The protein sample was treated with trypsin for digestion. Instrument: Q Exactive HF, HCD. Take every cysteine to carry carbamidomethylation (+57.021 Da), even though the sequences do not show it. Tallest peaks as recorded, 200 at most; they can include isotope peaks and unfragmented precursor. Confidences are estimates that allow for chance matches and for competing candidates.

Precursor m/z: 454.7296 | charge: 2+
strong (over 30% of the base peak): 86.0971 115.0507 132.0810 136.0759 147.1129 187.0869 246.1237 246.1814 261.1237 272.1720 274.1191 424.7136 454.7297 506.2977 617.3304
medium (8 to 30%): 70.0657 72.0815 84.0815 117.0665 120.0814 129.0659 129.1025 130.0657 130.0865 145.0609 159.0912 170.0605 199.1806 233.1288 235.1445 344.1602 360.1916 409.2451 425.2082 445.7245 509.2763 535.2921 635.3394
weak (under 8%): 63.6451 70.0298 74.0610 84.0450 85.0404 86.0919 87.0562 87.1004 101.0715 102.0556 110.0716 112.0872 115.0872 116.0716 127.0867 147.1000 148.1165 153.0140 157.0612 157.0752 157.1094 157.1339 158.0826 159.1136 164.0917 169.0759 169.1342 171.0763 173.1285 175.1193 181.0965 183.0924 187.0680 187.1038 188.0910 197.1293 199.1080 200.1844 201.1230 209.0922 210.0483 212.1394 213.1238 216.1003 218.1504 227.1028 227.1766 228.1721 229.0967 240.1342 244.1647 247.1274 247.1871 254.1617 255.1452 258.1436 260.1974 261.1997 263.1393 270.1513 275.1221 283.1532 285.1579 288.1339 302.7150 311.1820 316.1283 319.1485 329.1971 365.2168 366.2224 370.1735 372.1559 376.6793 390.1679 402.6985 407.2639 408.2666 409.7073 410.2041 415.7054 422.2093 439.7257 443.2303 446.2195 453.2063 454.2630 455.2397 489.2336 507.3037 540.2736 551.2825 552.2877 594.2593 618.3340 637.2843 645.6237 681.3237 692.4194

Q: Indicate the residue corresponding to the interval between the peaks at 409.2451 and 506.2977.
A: Between the peaks lies a gap of 97.0526, matching proline (P), for which the residue mass is 97.0528.

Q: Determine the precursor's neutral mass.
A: The neutral mass is 907.445 Da, from (m/z − 1.00728) × 2.

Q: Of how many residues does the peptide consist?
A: Peptide length = 7 residues.

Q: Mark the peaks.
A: y1 at 147.1129, y2 at 246.1814, y3 at 409.2451, y4 at 506.2977, y5 at 635.3394, b2 at 274.1191, y1-H2O at 129.1025, y1-NH3 at 130.0865, y2-H2O at 228.1721, y5-H2O at 617.3304, y6-NH3++ at 402.6985, a2 at 246.1237, parent-H2O++ at 445.7245, parent-NH3++ at 446.2195, parent++ at 454.7297, int(PYV) at 360.1916, int(EPY-H2O) at 372.1559, int(EPY) at 390.1679, int(EPYV) at 489.2336, imm P at 70.0657, imm V at 72.0815, imm E-H2O at 84.0450, imm K-NH3 at 84.0815, imm E at 102.0556, imm Y at 136.0759, imm W at 159.0912, y1 M+1 at 148.1165, a2 M+1 at 247.1274, y2 M+1 at 247.1871, b2 M+1 at 275.1221, y4 M+1 at 507.3037, y5-H2O M+1 at 618.3340

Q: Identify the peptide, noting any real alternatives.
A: SWEPYVK
Confidence: 0.95

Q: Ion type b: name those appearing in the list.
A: b2.

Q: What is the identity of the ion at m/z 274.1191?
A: The peak at m/z 274.1191 is b2: the first 2 residues (SW), charge 1+.